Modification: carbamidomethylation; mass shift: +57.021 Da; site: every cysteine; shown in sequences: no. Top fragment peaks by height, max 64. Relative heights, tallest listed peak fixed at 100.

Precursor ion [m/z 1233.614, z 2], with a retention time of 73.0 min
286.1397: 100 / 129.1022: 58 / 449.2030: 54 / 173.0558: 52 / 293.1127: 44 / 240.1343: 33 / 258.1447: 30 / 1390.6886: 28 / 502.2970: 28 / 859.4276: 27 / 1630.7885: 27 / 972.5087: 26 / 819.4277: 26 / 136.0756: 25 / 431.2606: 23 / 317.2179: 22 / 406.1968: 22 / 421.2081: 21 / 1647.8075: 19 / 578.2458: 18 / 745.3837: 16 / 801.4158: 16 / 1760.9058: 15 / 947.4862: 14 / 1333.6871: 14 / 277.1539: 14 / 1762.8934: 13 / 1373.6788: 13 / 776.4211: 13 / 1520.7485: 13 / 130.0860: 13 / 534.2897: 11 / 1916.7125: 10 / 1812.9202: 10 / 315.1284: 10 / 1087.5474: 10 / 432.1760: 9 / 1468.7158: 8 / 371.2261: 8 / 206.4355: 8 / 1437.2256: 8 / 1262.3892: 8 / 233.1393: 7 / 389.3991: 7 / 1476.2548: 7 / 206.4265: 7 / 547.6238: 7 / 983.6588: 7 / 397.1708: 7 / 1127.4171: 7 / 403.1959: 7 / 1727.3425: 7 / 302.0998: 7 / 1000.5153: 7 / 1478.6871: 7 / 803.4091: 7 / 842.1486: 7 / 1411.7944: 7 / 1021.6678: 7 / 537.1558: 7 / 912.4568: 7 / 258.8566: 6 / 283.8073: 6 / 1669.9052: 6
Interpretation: (carb)-EIYEKIQEGVFDINNEANGIK
Posterior probability: 0.99
Elemental formula: C108H168N28O38
Calculated monoisotopic mass: 2465.2074 Da
Matched intensity: 74%
Cleavages seen: 16 of 20
Protein: Ras-related protein Rab-2A (RAB2A, P61019)
Position in protein: 166-186
Taxon: Homo sapiens
Measured neutral mass: 2465.213 Da
Order not shown by the fragments: V10-F11, N15-E16, G19-K21
Interpreted peaks:
mz,ion
317.2179,y3+
431.2606,y4+
502.2970,y5+
745.3837,y7+
859.4276,y8+
972.5087,y9+
1087.5474,y10+
1333.6871,y12+
1390.6886,y13+
1647.8075,y15+
1760.9058,y16+
173.0558,b1+
286.1397,b2+
449.2030,b3+
578.2458,b4+
819.4277,b6+
947.4862,b7+
129.1022,y1-H2O+
130.0860,y1-NH3+
1373.6788,y13-NH3+
1630.7885,y15-NH3+
1000.5153,y18-H2O++
801.4158,b6-H2O+
258.1447,a2+
421.2081,a3+
277.1539,int(IY)
293.1127,int(YE)
315.1284,int(QEG)
371.2261,int(EKI)
406.1968,int(IYE)
534.2897,int(IYEK)
136.0756,imm(Y)

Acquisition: The sample was prepared from Homo sapiens. Sample conditions: clinical group: histologically normal; time: fetal; material: ovary; extract: basic reversed-phase peptide fractionation; method: basic reversed-phase fractionation, LTQ Orbitrap Elite; fraction: 24. Peptides were produced with trypsin as the protease. Ions fragmented via HCD.